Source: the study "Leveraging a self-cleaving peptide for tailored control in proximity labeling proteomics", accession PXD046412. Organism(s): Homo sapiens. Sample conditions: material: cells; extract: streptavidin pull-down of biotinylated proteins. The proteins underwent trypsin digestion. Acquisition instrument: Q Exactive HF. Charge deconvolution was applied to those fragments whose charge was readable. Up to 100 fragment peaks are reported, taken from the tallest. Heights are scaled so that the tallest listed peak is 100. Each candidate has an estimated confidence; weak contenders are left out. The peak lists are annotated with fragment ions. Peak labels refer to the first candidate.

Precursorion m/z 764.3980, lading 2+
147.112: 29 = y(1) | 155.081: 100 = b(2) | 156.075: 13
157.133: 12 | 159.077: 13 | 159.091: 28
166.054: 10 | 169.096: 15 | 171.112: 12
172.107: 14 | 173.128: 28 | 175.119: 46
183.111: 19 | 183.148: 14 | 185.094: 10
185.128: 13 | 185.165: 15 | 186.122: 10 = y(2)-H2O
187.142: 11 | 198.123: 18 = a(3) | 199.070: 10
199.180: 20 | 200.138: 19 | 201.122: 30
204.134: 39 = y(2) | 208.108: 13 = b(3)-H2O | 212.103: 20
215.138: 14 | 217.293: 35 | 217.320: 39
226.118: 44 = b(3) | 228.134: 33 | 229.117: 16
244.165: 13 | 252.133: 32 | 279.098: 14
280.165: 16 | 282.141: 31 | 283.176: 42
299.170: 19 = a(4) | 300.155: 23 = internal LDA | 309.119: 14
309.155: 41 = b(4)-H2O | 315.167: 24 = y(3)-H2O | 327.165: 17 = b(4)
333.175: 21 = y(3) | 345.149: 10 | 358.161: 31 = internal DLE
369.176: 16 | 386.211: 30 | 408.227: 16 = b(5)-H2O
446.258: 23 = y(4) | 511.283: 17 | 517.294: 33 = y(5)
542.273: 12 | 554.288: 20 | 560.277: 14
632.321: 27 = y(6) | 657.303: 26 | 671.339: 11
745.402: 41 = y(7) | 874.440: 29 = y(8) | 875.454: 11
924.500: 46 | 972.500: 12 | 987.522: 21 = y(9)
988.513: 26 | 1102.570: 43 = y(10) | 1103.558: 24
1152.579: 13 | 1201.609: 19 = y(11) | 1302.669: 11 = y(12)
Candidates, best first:
1. GPATVDLELDALEGK, 99%
Elemental formula: C66H110N16O25
Monoisotopic mass: 1526.7828 Da
Explained intensity: 42%
Bonds covered: 13 of 14
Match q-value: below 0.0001
Protein match: Zinc finger and BTB domain-containing protein 10 (ZBTB10, Q96DT7)